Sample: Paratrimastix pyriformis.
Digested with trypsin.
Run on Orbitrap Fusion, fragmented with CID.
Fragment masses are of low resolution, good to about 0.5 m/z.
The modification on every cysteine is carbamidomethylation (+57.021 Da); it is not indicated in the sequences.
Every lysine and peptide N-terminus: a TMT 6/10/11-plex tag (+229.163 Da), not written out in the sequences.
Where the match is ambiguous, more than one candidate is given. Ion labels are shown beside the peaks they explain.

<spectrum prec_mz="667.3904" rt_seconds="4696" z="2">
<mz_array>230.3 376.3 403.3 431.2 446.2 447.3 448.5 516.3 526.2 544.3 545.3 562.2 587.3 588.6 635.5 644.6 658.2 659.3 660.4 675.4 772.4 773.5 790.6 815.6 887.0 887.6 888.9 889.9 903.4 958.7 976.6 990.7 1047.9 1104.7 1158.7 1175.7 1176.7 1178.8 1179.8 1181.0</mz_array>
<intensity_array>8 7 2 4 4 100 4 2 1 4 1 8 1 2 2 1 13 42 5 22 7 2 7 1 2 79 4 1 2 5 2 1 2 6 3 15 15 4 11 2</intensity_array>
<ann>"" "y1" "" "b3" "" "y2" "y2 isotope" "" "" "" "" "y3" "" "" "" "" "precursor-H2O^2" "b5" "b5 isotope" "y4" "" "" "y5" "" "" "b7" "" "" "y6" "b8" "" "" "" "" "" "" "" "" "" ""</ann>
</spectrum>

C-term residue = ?
Lysine, symbol K.

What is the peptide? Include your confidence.
GGSLDIDAK, near certain

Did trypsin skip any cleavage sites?
No missed cleavages.

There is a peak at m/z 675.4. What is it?
The identity of the m/z 675.4 peak is y4: the last 4 residues (IDAK), charge 1+.